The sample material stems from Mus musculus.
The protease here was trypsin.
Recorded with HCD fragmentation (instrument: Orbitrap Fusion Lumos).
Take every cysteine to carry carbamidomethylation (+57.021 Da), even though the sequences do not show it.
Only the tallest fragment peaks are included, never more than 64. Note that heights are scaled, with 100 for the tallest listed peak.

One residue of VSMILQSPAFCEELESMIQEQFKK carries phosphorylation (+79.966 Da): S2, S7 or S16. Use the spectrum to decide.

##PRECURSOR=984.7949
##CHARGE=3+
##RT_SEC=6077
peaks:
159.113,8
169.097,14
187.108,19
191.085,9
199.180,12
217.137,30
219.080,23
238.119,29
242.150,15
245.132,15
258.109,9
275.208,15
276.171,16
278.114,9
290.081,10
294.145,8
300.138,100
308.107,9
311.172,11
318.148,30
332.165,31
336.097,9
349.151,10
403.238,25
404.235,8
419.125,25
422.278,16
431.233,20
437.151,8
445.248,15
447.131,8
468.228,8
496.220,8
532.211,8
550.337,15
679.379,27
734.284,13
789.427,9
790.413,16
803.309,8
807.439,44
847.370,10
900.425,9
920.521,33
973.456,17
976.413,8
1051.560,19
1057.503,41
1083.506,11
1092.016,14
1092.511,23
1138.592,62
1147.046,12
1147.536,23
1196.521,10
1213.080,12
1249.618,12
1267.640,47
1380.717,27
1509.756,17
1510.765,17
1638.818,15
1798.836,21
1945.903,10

The modified site is S7, giving VSMILQS[Phospho]PAFCEELESMIQEQFKK. With the modification on S7 there is a fit to b_2 at 187.108, b_3 at 318.148 and b_4 at 431.233; with it on S2 there is not. y_17^2 at 1057.503, y_9 at 1138.592 and y_10 at 1267.640 can be matched with the modification on S7, but not with it on S16.

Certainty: 0.99
Annotation: 300.138 (b_3-H2O); 1138.592 (y_9); 1267.640 (y_10); 807.439 (y_6); 1057.503 (y_17^2); 920.521 (y_7); 332.165 (internal-SMI); 217.137 (internal-MI-CO); 318.148 (b_3); 679.379 (y_5); 1380.717 (y_11); 403.238 (a_4); 419.125 (internal-CEE); 219.080 (internal-SM); 1092.511 (y_18-H3PO4^2 iso1); 1798.836 (y_14); 431.233 (b_4); 1051.560 (y_8); 187.108 (b_2); 1510.765 (y_12 iso1); 973.456 (y_15^2); 1509.756 (y_12); 422.278 (y_3); 790.413 (y_6-NH3); 276.171 (internal-FK); 550.337 (y_4); 245.132 (internal-MI); 445.248 (internal-SMIL); 1638.818 (y_13); 242.150 (internal-LQ); 275.208 (y_2); 169.097 (b_2-H2O); 1092.016 (y_18-H3PO4^2); 734.284 (internal-PAFCEE); 1249.618 (y_10-H2O); 290.081 (internal-CE); 1945.903 (y_15); 1196.521 (y_19-NH3^2); 308.107 (internal-FC); 258.109 (internal-QE); 336.097 (internal-S[Phospho]PA); 191.085 (internal-SM-CO); 789.427 (y_6-H2O); 532.211 (internal-CEEL); 437.151 (internal-FCE); 159.113 (a_2)